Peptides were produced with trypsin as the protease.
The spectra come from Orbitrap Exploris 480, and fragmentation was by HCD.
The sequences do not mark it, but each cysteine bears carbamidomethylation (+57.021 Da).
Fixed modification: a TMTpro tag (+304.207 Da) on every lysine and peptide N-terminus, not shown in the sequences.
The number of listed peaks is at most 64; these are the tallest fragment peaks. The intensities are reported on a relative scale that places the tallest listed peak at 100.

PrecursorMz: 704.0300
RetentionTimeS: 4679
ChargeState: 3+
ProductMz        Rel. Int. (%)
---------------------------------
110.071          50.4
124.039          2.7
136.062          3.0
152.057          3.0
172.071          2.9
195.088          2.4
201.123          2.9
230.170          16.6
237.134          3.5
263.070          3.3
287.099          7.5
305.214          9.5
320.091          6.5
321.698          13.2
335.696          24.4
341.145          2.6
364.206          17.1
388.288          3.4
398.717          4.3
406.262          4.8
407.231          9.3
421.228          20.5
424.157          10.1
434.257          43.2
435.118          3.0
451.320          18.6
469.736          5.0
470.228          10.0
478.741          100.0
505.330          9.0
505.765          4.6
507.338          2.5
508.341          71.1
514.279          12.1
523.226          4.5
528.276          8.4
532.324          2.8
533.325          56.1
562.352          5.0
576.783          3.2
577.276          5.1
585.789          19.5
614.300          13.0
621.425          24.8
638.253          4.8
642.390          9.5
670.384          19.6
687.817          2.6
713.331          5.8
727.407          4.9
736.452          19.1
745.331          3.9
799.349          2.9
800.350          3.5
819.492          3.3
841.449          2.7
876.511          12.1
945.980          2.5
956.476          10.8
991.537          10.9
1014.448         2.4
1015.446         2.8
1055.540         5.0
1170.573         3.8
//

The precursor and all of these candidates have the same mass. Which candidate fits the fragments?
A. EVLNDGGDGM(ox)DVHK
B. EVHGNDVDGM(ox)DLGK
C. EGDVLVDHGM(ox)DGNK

B. How many b and y ions match? 3 for A, 21 for B and 2 for C.

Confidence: very strong
Fragment matches:
* 451.320 = y1
* 508.341 = y2
* 621.425 = y3
* 736.452 = y4
* 434.257 = b1
* 533.325 = b2
* 670.384 = b3
* 335.696 = b3 2+
* 727.407 = b4
* 364.206 = b4 2+
* 841.449 = b5
* 421.228 = b5 2+
* 956.476 = b6
* 478.741 = b6 2+
* 1055.540 = b7
* 528.276 = b7 2+
* 1170.573 = b8
* 585.789 = b8 2+
* 614.300 = b9 2+
* 687.817 = b10 2+
* 745.331 = b11 2+
* 819.492 = y5-CH4SO
* 876.511 = y6-CH4SO
* 991.537 = y7-CH4SO
* 469.736 = b6-H2O 2+
* 470.228 = b6-NH3 2+
* 576.783 = b8-H2O 2+
* 577.276 = b8-NH3 2+
* 406.262 = a1
* 505.330 = a2
* 642.390 = a3
* 172.071 = int(GN)
* 195.088 = int(HG)
* 237.134 = int(VH)
* 263.070 = int(M(ox)D)
* 287.099 = int(GND)
* 320.091 = int(DGM(ox))
* 424.157 = int(HGND)
* 435.118 = int(DGM(ox)D)
* 110.071 = imm(H)
* 305.214 = whole tag